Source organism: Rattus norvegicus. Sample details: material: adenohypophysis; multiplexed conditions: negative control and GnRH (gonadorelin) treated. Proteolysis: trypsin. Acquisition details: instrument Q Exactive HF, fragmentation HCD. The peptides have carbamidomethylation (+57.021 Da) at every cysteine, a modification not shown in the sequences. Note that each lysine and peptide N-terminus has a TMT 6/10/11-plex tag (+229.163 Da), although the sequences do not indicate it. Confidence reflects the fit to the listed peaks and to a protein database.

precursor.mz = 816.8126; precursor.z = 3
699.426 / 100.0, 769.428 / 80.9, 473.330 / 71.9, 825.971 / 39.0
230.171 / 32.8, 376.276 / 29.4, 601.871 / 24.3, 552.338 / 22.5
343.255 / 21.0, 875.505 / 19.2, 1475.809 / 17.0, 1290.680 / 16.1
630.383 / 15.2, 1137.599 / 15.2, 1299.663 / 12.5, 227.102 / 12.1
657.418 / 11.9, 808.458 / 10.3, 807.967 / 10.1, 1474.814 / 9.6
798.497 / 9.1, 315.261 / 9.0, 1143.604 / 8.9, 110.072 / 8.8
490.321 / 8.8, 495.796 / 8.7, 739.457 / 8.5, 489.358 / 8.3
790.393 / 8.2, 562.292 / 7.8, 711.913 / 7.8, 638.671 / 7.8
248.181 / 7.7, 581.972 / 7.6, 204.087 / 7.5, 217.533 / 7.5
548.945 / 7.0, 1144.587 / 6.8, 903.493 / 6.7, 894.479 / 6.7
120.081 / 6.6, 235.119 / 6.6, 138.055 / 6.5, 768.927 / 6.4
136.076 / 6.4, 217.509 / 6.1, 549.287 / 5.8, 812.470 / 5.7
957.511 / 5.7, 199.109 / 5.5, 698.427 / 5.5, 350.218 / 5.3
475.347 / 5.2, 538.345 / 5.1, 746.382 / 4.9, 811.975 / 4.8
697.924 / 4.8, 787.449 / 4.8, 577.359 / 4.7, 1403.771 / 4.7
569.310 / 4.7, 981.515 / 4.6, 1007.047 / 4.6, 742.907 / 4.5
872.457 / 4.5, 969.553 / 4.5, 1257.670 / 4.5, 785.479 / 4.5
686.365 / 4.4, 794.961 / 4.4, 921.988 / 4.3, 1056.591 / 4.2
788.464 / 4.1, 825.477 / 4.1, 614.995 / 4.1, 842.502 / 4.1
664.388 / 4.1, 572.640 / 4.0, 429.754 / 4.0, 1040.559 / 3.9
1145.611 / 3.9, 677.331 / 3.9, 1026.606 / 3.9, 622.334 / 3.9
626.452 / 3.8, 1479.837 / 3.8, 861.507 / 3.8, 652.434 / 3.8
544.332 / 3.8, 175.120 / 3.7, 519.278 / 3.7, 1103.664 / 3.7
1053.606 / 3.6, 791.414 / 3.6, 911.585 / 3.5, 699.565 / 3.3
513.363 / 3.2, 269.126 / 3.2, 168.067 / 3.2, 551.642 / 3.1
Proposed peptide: KGMNTLVGYDLVPEPK
ID confidence: high, 99%
Elemental formula: C103[13C]12H189N22[15N]3O30S | Calculated monoisotopic mass: 2447.4067 Da | Precursor mass error: +3.8 ppm | Bond coverage: 10 of 15 | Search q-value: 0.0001 | Source protein: Cytochrome c oxidase subunit 5A, mitochondrial (Cox5a, P11240) | Organism: Rattus norvegicus | Neutral mass: 2447.416 Da
Ions assigned: 136.076 [immonium Y] | 199.109 [int. PE-CO] | 227.102 [int. PE] | 230.171 [intact tag] | 350.218 [y4^2+] | 376.276 [y1] | 473.330 [y2] | 495.796 [b5^2+] | 552.338 [b6^2+] | 601.871 [b7^2+] | 630.383 [b8^2+] | 699.426 [y4] | 711.913 [b9^2+] | 769.428 [b10^2+] | 798.497 [y5] | 825.971 [b11^2+] | 875.505 [b12^2+] | 894.479 [y14-NH3^2+] | 911.585 [y6] | 1026.606 [y7] | 1103.664 [b6]